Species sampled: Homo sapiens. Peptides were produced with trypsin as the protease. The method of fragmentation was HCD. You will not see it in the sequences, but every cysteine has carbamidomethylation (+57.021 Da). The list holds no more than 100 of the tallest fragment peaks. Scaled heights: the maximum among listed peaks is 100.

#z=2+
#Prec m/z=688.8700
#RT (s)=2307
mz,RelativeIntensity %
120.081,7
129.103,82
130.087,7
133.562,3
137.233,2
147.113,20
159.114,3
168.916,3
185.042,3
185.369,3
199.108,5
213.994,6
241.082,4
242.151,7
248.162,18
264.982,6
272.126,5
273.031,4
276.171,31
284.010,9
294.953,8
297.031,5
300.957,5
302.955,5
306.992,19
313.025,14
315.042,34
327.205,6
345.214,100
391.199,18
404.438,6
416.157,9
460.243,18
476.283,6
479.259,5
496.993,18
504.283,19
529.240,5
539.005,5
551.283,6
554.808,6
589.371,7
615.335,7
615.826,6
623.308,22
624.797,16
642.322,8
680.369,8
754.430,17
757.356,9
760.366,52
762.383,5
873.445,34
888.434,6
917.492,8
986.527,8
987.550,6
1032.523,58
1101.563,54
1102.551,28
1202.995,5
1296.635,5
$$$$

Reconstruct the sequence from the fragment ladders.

Precursor m/z 688.8700 at 2+ works out to 1375.725 Da neutral mass.

y ladder from the C-terminus, baseline water + proton = 19.018:
y1 147.113: +128.095 = K
y2 248.162: +101.049 = T
y3 345.214: +97.052 = P
y4 460.243: +115.029 = D
y5 623.308: +163.065 = Y
y6 760.366: +137.058 = H
y7 873.445: +113.079 = L/I
y8 986.527: +113.082 = L/I
y9 1101.563: +115.036 = D
MH+ - last y ion: 275.17 = a gap that could be F + K

b ladder from the N-terminus, baseline proton = 1.007:
b2 276.171: +275.164 = a gap that could be F + K
b3 391.199: +115.028 = D
b4 504.283: +113.084 = L/I
b6 754.430: +250.147 = a gap that could be H + L/I
b7 917.492: +163.062 = Y
b8 1032.523: +115.031 = D
Last b -> MH+ - H2O (whole peptide): 326.20 = residues left unassigned

So far the sequence reads [275.164 Da]DLLHYDPTK, with masses in place of the unread parts. Any L could be I.

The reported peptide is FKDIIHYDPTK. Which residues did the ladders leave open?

275.164 Da is FK, whose residues add up to 275.163.
The whole peptide comes to 1375.714 Da, against 1375.725 measured.

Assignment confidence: high, 90%
Explained peaks:
m/z 120.081: imm F
m/z 129.103: y1-H2O
m/z 130.087: y1-NH3
m/z 147.113: y1
m/z 199.108: internal PT
m/z 248.162: y2
m/z 276.171: b2
m/z 327.205: y3-H2O
m/z 345.214: y3
m/z 391.199: b3
m/z 416.157: internal HYD
m/z 460.243: y4
m/z 504.283: b4
m/z 529.240: internal IHYD
m/z 551.283: y9++
m/z 615.335: y10++
m/z 623.308: y5
m/z 754.430: b6
m/z 760.366: y6
m/z 873.445: y7
m/z 917.492: b7
m/z 986.527: y8
m/z 1032.523: b8
m/z 1101.563: y9